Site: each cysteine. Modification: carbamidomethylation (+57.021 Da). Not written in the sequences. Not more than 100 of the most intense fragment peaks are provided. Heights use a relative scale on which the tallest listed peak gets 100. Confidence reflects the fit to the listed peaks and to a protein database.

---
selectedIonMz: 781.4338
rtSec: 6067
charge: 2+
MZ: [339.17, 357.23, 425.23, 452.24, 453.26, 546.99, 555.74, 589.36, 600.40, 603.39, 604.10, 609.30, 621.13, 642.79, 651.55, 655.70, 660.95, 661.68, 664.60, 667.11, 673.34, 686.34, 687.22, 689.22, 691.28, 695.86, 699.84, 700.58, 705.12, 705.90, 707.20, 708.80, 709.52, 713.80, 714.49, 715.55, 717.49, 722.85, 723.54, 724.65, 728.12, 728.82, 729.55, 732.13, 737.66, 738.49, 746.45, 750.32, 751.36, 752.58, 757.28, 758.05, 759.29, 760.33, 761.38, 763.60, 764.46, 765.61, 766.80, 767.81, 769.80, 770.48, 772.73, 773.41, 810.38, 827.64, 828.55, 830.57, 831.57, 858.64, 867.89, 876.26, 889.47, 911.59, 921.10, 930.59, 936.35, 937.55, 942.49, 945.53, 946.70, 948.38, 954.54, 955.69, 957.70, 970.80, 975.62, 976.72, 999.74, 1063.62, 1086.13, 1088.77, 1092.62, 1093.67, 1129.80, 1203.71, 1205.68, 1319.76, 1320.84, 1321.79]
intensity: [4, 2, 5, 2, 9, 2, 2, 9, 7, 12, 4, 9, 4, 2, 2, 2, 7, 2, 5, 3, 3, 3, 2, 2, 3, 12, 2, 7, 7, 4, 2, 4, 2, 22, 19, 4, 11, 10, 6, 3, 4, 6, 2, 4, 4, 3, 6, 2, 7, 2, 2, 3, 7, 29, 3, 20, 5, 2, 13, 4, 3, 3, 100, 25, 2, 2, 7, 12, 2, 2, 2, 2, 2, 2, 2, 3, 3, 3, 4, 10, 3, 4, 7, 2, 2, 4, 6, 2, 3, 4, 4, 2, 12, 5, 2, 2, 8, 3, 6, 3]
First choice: QIDIFDIKRESVV
Estimated probability: 99%
Theoretical neutral mass: 1560.8512 Da
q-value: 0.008
Protein match: Immunity protein YqcF (yqcF, P45941)
Location: 180-192
Species: Bacillus subtilis
Labelled peaks: 339.17 b3-H2O, 357.23 b3, 452.24 b4-H2O, 453.26 b4-NH3, 589.36 y5, 600.40 b5-NH3, 603.39 y10^2, 717.49 y6, 722.85 b12^2, 772.73 prec-H2O^2, 773.41 prec-NH3^2, 830.57 y7, 831.57 y7 M+1, 945.53 y8, 946.70 y8 M+1, 1092.62 y9, 1093.67 y9 M+1, 1205.68 y10

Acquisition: The material is from Bacillus subtilis subsp. subtilis str. 168. Digestion protease: trypsin. Fragmentation type: CID. Low-resolution MS/MS; allow 0.5 m/z on fragment masses.